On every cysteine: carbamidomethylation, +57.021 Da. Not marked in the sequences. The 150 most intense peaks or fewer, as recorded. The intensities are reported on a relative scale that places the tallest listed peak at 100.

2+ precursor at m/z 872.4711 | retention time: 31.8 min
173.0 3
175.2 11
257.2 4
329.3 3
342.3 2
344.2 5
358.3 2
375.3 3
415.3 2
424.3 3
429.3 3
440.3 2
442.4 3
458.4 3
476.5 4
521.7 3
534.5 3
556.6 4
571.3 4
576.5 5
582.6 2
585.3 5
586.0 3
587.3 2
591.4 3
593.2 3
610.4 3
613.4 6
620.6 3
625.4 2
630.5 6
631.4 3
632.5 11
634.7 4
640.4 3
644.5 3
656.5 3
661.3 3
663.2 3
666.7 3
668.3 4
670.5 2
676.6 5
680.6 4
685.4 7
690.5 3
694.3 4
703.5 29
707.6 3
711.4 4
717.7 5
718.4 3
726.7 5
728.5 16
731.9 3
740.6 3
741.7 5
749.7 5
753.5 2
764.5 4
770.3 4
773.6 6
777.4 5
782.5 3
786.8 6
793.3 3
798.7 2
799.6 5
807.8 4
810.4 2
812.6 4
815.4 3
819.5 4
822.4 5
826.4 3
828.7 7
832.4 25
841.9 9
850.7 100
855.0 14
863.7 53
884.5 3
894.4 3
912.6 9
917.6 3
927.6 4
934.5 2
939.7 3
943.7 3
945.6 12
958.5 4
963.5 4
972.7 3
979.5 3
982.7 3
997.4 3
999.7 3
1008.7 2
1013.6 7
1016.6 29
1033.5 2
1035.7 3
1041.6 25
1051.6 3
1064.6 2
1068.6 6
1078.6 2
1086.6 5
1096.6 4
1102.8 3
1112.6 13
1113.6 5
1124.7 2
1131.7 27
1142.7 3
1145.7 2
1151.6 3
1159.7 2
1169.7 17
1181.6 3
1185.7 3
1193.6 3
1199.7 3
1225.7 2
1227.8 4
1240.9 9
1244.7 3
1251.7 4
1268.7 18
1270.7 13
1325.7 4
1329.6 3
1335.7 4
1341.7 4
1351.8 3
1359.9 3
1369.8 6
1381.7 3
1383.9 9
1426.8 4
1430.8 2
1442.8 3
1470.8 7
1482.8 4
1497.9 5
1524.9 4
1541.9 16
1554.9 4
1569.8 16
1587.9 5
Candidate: TAGNLRDALEAGVTTVR (confidence 0.99)
Molecular formula: C72H126N24O26; Calculated mass: 1742.9275 Da; Mass error: +0.1 ppm; Backbone bonds with an ion: 12 of 16; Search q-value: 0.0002; Precursor neutral mass: 1742.928 Da
Fragment annotation: 175.2 is y1; 257.2 is y2-NH3; 344.2 is b4; 358.3 is y3-NH3; 375.3 is y3; 440.3 is b5-NH3; 458.4 is y4-H2O; 476.5 is y4; 613.4 is b6; 632.5 is y6; 703.5 is y7; 711.4 is b7-NH3; 728.5 is b7; 782.5 is b8-NH3; 832.4 is y8; 863.7 is prec-H2O 2+; 912.6 is b9; 927.6 is y9-H2O; 945.6 is y9; 1016.6 is y10; 1041.6 is b10; 1112.6 is b11; 1131.7 is y11; 1169.7 is b12; 1251.7 is b13-NH3; 1268.7 is b13; 1270.7 is y12-NH3; 1351.8 is b14-H2O; 1369.8 is b14; 1383.9 is y13-NH3; 1470.8 is b15; 1497.9 is y14-NH3; 1541.9 is a16; 1554.9 is y15-NH3; 1569.8 is b16

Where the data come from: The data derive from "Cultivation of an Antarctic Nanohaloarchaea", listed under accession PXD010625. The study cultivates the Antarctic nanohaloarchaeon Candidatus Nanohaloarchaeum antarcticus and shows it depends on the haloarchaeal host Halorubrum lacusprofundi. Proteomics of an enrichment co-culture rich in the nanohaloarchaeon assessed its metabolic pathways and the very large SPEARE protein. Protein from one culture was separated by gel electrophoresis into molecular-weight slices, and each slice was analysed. Recorded for this sample: run type: fraction series; organism: Candidatus Nanohaloarchaeum antarcticus with Halorubrum lacusprofundi (enrichment co-culture); material: cells (whole cell protein extract); extract: SDS-PAGE gel slice, in-gel trypsin digest; fraction: gel slice 95-175 kDa. Proteins were subjected to digestion with trypsin. Instrument: Orbitrap Fusion Lumos. Fragments were measured at unit resolution, so match them within 0.5 m/z.